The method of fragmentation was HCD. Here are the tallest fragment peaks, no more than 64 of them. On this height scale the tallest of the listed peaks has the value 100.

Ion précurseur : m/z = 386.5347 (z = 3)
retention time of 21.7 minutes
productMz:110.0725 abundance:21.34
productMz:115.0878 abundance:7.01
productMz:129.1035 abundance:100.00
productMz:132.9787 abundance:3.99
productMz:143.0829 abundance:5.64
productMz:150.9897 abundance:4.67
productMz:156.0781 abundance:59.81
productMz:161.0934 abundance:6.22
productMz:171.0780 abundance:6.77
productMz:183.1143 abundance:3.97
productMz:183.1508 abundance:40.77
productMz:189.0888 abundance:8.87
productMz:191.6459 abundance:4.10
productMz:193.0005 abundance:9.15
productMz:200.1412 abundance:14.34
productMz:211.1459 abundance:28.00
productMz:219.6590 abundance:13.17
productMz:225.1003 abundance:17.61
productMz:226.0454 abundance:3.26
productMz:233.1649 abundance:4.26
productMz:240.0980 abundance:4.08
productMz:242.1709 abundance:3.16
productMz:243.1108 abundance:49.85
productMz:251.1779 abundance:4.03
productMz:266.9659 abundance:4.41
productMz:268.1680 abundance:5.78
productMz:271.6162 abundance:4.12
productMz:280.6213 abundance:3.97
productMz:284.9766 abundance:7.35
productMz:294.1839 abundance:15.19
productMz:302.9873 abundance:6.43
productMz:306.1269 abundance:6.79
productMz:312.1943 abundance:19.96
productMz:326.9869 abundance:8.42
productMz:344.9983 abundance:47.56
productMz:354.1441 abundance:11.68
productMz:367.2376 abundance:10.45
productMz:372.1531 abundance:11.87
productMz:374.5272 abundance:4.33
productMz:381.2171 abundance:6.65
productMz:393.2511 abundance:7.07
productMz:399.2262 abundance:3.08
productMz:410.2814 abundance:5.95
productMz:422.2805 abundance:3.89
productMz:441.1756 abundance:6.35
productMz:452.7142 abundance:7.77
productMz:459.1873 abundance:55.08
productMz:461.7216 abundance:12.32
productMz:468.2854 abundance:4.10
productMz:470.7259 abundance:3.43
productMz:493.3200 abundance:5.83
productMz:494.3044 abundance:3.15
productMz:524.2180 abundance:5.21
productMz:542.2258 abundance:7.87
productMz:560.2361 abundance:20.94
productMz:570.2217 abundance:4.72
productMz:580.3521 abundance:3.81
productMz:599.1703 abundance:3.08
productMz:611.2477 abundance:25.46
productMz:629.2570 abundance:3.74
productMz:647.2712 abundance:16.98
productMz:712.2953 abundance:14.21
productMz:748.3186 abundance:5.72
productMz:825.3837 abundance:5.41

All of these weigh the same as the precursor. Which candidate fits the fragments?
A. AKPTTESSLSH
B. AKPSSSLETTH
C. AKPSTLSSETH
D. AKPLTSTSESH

Answer: D, AKPLTSTSESH. Matched b and y ions by option: 3 for A, 2 for B, 4 for C and 10 for D.

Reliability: high, 98%
Ions assigned: immonium H (110.0725) | y1 (156.0781) | int. TS-CO (161.0934) | int. TS-H2O (171.0780) | b2-NH3 (183.1143) | int. PL-CO (183.1508) | int. TS (189.0888) | b2 (200.1412) | int. PL (211.1459) | y2-H2O (225.1003) | y2 (243.1108) | y5-H2O^2+ (271.6162) | y5^2+ (280.6213) | int. PLT-H2O (294.1839) | int. PLT (312.1943) | y3-H2O (354.1441) | y3 (372.1531) | b4-NH3 (393.2511) | int. PLTS (399.2262) | b4 (410.2814) | y4-H2O (441.1756) | y4 (459.1873) | y9-H2O^2+ (470.7259) | b5-H2O (493.3200) | b5-NH3 (494.3044) | y5-H2O (542.2258) | y5 (560.2361) | b6-H2O (580.3521) | y6-H2O (629.2570) | y6 (647.2712) | y7 (748.3186)